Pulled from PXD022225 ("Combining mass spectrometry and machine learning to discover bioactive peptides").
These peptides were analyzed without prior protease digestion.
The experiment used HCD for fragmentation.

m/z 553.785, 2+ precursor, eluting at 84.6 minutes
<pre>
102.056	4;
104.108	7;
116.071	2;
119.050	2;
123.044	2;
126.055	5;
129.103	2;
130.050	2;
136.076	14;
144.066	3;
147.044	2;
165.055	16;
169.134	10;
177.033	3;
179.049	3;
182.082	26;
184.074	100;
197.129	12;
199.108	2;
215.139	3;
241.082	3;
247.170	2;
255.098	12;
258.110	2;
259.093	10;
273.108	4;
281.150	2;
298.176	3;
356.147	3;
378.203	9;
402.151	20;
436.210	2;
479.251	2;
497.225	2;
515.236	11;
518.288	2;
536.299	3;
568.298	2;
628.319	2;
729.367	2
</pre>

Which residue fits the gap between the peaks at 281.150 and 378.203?
The observed gap, 97.053, agrees with the residue mass of proline (P), 97.053.

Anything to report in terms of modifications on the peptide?
Yes. Reportable: acetylation on the N-terminus.

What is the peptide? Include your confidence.
(+42.01)-TEELITPVY
Probability correct: 99%

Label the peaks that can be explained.
E immonium at 102.056, a1 at 116.071, Y immonium at 136.076, b1 at 144.066, y1 at 182.082, b2-18 at 255.098, b2 at 273.108, y2 at 281.150, internal TPV at 298.176, y3 at 378.203, b3 at 402.151, y4 at 479.251, b4-18 at 497.225, b4 at 515.236, b5 at 628.319, b6 at 729.367

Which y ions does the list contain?
y1, y2, y3 and y4.

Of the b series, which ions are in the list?
b1, b2, b3, b4, b5 and b6.

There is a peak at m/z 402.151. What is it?
The signal at m/z 402.151 corresponds to b3, namely the first 3 residues (TEE), charge 1+.

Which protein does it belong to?
Calpain-1 catalytic subunit (Capn1, O35350), residues 2 to 10.